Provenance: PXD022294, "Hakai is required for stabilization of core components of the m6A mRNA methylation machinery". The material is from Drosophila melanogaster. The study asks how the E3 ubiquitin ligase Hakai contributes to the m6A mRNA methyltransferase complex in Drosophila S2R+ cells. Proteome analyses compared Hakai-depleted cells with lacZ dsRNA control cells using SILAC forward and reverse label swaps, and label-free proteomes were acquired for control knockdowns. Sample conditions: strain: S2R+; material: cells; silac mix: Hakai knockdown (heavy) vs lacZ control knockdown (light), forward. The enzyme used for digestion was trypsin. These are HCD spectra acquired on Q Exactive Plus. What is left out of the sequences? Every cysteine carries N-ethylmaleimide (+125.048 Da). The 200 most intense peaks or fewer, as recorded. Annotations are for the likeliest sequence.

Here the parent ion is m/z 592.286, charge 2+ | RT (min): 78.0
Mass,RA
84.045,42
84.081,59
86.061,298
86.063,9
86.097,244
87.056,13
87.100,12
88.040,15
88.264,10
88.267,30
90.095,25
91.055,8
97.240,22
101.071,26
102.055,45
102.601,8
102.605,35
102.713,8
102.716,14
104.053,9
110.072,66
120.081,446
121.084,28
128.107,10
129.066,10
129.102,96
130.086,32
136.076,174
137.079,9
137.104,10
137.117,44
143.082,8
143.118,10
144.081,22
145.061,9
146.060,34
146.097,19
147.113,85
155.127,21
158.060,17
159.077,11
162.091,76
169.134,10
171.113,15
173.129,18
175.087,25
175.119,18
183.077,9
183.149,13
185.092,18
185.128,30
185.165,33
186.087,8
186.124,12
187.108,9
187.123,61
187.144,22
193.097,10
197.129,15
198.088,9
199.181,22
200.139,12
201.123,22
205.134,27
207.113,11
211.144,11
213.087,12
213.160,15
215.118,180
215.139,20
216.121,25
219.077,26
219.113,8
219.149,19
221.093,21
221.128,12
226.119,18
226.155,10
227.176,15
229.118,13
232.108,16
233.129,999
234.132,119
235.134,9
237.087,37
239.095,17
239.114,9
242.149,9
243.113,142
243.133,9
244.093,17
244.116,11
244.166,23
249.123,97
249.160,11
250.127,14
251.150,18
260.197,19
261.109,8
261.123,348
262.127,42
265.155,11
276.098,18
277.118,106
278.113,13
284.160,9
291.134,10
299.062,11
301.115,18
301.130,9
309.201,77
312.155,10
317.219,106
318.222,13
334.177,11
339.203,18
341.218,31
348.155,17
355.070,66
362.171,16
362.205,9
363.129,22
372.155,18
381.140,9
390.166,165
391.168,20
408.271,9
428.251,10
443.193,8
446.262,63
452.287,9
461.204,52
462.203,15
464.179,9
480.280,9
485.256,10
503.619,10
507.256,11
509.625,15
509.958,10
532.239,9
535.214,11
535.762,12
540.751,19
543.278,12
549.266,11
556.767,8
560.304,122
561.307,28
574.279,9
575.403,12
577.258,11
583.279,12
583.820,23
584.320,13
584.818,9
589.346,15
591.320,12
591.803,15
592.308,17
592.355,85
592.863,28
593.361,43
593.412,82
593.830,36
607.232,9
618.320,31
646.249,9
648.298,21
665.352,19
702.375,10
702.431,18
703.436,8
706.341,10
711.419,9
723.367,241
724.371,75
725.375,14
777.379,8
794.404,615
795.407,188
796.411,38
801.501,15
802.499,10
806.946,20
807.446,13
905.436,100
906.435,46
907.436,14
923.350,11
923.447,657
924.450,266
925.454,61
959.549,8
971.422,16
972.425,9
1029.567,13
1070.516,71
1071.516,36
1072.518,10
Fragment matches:
y1 147.113
y2 260.197
y3 317.219
y4 446.262
y5 560.304
y6 723.367
y7 794.404
y8 923.447
y9 1070.516
y9²⁺ 535.762
b2 261.123
b3 390.166
b4 461.204
y1-H2O 129.102
y1-NH3 130.086
y4-H2O 428.251
y5-NH3 543.278
y6-NH3 706.341
y7-NH3 777.379
y8-H2O 905.436
b2-H2O 243.113
b3-H2O 372.155
b4-H2O 443.193
a1 86.061
a2 233.129
a3 362.171
precursor-H2O²⁺ 583.279
internal GL-CO 143.118
internal GL 171.113
internal NE 244.093
internal FE-CO 249.123
internal FE 277.118
internal YN 278.113
internal NEG 301.115
internal FEA 348.155
internal YNEG 464.179
imm. E-H2O 84.045
imm. K-NH3 84.081
imm. L/I 86.097
imm. N 87.056
imm. E 102.055
imm. F 120.081
imm. Y 136.076
imm. L/I 13C 87.100
imm. F 13C 121.084
imm. Y 13C 137.079
a2 13C 234.132
a2 13C2 235.134
b2-H2O 13C 244.116
internal FE-CO 13C 250.127
b2 13C 262.127
y3 13C 318.222
b3 13C 391.168
b4 13C 462.203
y5 13C 561.307
y6 13C 724.371
y6 13C2 725.375
y7 13C 795.407
y7 13C2 796.411
y8-H2O 13C 906.435
y8-H2O 13C2 907.436
y8 13C 924.450
y8 13C2 925.454
y9 13C 1071.516
y9 13C2 1072.518
Ranked matches:
#1 [Acetyl]-AFEAYNEGLK - favoured